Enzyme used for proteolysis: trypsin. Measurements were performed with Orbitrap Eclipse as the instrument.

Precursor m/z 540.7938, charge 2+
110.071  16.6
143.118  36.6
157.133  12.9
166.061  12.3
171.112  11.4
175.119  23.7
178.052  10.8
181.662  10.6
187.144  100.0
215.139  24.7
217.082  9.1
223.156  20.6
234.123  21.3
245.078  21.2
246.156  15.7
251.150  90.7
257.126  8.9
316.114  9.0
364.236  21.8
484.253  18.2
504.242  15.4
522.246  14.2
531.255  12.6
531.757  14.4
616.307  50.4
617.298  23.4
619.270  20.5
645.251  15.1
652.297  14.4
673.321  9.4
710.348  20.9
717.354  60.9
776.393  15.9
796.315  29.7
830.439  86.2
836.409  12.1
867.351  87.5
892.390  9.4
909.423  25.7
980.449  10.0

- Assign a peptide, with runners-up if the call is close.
  LHITPGEASR
Posterior probability: 99%

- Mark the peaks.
  175.119 y1, 616.307 y6, 717.354 y7, 830.439 y8, 484.253 y9^2+, 251.150 b2, 364.236 b3, 223.156 a2, 110.071 imm(H)

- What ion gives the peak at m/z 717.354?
  Peak m/z 717.354 -> y7: the last 7 residues (TPGEASR), charge 1+.